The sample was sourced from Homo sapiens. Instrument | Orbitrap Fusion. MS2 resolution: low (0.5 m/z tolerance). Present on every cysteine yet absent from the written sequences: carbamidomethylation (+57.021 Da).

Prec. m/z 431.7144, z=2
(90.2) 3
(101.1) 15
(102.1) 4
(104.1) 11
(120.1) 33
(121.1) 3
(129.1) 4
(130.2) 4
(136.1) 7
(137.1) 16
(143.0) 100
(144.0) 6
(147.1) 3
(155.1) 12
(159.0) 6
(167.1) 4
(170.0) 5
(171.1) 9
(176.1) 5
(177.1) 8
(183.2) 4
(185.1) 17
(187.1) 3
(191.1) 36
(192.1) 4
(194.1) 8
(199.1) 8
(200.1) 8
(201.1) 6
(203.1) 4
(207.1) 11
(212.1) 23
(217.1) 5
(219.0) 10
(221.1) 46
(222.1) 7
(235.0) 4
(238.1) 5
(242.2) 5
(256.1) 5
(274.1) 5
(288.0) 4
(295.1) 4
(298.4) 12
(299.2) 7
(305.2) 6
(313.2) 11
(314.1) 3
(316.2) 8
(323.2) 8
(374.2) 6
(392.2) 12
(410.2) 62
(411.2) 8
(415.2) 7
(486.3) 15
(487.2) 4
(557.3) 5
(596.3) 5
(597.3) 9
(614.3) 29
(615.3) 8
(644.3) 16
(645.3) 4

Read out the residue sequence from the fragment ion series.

The neutral mass calculated from the precursor m/z 431.7144 and charge 2+ is 861.414 Da.

The y ladder begins at 19.018 (water plus a proton) and is read from the C-terminus:
y ion 155.1: +136.1 = an unresolved gap
y ion 212.1: +57.0 = G
y ion 313.2: +101.1 = T
y ion 410.2: +97.0 = P
y ion 557.3: +147.1 = F
y ion 644.3: +87.0 = S
Step from the final y ion to the whole peptide (MH+): 218.1 = maybe A + F, or A + M(+15.99), or M + S; order not shown

What the steps support is (218.1 Da)SFPTG(136.1 Da); they leave the rest open.

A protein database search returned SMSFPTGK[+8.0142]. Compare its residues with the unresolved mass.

The gap of 218.1 is SM, calculated 218.073.
The gap of 136.1 is K[+8.0142], calculated 136.109.
The whole peptide comes to 861.415 Da, against 861.414 measured.

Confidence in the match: 99%
Ion assignments:
- imm M, 104.1
- imm F, 120.1
- y1-H2O+, 137.1
- y1+, 155.1
- a2+, 191.1
- y2-H2O+, 194.1
- y2+, 212.1
- b2+, 219.0
- b3-H2O+, 288.0
- y3+, 313.2
- y4-H2O+, 392.2
- y4+, 410.2
- y4+ isotope, 411.2
- y5+, 557.3
- y6+, 644.3
- y6+ isotope, 645.3